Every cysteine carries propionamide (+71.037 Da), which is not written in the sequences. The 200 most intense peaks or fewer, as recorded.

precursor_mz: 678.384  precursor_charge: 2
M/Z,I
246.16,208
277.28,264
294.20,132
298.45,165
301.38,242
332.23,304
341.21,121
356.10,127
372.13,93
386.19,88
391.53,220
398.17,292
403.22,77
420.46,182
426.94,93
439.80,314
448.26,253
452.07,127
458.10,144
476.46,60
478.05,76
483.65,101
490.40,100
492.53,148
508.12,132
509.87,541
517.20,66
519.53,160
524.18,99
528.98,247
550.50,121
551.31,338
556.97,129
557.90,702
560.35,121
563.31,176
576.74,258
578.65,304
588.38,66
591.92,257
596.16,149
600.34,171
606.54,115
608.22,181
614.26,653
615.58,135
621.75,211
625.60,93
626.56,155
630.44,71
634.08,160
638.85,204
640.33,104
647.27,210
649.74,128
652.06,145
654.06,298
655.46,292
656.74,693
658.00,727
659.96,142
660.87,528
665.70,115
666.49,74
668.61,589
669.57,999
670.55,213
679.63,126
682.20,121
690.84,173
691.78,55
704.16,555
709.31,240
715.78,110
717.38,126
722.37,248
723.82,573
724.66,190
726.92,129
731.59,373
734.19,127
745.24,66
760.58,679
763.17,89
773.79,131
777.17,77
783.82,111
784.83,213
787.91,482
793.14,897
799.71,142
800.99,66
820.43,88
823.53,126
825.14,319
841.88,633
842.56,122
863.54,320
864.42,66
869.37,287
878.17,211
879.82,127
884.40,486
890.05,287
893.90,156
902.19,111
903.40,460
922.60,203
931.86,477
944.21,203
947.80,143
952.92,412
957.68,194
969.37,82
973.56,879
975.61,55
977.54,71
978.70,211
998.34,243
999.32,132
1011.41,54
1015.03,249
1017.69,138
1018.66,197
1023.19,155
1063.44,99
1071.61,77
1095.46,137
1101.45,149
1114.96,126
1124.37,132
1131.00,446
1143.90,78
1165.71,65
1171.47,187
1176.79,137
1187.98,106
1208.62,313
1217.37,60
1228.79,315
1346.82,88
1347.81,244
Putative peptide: AGLPTGVLNTVTGR
Probability: 0.98
Monoisotopic mass: 1354.7569 Da
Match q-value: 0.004
From protein: NADP-dependent glyceraldehyde-3-phosphate dehydrogenase (CPZ25_001000, A0A4P9C3U5)
Residues: 211-224
Organism: Eubacterium maltosivorans
Order not shown by the fragments: A1-G2, T5-V7, T10-R14
Assigned peaks:
557.90  y11++
614.26  y12++
630.44  y6-NH3+
647.27  y6+
669.57  parent-H2O++
709.31  b8+
760.58  y7+
823.53  b9+
1017.69  y10+

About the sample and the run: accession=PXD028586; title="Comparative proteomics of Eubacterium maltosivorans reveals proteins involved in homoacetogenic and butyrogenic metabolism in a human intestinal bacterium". Sample organism: Eubacterium maltosivorans. Sample details: material: cells; time: late exponential phase. Cleaved with trypsin. Fragmentation by CID; spectra measured on LTQ Orbitrap. Fragment tolerance: 0.5 m/z.